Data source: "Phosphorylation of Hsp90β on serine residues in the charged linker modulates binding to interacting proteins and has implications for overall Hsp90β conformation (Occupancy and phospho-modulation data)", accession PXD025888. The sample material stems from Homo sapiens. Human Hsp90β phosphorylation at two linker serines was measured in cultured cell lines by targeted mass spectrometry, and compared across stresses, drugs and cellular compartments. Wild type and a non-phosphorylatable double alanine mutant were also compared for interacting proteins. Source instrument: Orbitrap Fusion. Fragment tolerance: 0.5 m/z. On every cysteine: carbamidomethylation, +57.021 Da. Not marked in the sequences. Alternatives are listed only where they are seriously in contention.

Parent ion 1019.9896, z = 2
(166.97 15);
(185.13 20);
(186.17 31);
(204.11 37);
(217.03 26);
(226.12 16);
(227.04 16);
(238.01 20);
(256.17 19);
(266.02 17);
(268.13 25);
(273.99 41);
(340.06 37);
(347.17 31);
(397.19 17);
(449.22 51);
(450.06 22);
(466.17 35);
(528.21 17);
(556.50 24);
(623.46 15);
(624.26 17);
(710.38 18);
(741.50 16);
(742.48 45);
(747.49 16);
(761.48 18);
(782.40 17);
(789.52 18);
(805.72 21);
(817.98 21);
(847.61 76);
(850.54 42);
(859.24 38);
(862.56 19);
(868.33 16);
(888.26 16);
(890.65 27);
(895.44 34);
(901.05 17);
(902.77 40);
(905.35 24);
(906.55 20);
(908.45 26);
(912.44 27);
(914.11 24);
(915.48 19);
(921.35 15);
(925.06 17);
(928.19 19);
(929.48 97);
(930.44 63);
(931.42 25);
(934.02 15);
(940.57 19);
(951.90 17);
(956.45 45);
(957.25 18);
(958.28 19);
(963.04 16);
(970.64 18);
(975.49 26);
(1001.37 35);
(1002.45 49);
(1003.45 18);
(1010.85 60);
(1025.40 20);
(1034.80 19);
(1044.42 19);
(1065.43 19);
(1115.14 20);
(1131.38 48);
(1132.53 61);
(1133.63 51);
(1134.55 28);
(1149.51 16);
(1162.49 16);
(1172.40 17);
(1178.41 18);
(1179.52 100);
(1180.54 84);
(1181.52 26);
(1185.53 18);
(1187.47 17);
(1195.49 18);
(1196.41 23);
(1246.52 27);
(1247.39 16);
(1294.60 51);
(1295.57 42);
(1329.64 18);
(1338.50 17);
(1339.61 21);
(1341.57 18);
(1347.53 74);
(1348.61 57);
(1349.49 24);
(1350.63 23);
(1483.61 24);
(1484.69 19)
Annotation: 268.13 [y2+ +LK(+8)] | 397.19 [y3+ +E] | 1044.42 [y10+] | 1131.38 [y11+ +S] | 1246.52 [y12+ +D] | 1347.53 [y13+ +T] | 1483.61 [y14+ +K(+8)] | 742.48 [y14++] | 847.61 [y16++ +PL] | 217.03 [b2+ +SE] | 908.45 [b8+] | 782.40 [y7-NH3+] | 868.33 [y8-H2O+] | 1329.64 [y13-H2O+] | 1065.43 [b10-NH3+] | 528.21 [a5+] | 1010.85 [parent-H2O++] | 1247.39 [y12+ isotope] | 1348.61 [y13+ isotope] | 1484.69 [y14+ isotope]
Interpretation: SEEPLK(+8)TDSSASNSNSELK(+8)
ID confidence: 99%
Mods: a heavy SILAC label on K6 and a heavy SILAC label on K19; Chemical formula: C69[13C]12H135N19[15N]4O37; Theoretical neutral mass: 2037.9673 Da; Mass error: -1.3 ppm; Share of listed intensity explained: 23%; Bond coverage: 9 of 18; Observed mass: 2037.965 Da; Order taken from the database: S1-E2, P4-L5, S10-S16, L18-K19